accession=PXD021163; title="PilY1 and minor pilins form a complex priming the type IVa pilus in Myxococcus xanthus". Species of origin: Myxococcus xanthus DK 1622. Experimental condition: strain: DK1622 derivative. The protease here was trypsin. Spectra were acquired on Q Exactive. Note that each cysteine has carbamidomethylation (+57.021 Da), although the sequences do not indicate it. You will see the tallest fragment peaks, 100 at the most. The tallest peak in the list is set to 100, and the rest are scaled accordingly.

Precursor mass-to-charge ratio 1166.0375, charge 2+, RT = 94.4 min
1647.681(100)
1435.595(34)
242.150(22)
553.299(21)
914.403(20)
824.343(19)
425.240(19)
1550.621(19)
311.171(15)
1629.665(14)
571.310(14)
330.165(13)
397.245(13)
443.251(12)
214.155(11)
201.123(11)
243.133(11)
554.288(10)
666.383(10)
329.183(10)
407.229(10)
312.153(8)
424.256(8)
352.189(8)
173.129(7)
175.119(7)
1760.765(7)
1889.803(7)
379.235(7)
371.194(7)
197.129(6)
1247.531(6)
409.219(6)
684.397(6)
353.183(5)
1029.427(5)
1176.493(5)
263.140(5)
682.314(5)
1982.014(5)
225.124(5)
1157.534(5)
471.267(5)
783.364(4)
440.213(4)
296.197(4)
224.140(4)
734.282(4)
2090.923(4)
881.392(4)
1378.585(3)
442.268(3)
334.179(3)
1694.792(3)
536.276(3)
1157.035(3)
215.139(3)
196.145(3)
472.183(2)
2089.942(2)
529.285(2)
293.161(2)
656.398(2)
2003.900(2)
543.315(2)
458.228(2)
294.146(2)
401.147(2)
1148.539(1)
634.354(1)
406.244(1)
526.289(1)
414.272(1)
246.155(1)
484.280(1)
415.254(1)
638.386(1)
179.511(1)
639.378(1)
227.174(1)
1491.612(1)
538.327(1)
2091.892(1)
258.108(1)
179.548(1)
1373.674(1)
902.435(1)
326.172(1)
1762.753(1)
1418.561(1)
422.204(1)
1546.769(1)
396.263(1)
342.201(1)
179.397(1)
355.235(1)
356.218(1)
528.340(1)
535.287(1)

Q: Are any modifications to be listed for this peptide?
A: Yes. Modification entry: deamidation on N8.

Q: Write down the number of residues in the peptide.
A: The peptide is 21 residues long.

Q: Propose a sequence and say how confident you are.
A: QLSIELPN(deam)GMAFDMTGSEYAR (almost certain, 99%)

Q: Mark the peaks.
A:
mz,ion
175.119,y1
246.155,y2
409.219,y3
682.314,y6
783.364,y7
914.403,y8
1029.427,y9
1176.493,y10
1247.531,y11
1378.585,y12
1435.595,y13
1550.621,y14
1647.681,y15
824.343,y15^2+
1760.765,y16
1889.803,y17
2089.942,y19
242.150,b2
329.183,b3
442.268,b4
571.310,b5
684.397,b6
1418.561,y13-17
1629.665,y15-18
224.140,b2-18
225.124,b2-17
311.171,b3-18
312.153,b3-17
424.256,b4-18
425.240,b4-17
553.299,b5-18
554.288,b5-17
666.383,b6-18
214.155,a2
414.272,a4
543.315,a5
656.398,a6
1157.035,p-18^2+
1157.534,p-17^2+
173.129,internal LS-28
201.123,internal LS
215.139,internal IE-28
243.133,internal IE
326.172,internal LPN(deam)
330.165,internal SIE
356.218,internal IEL
401.147,internal PN(deam)GM
443.251,internal LSIE
472.183,internal PN(deam)GMA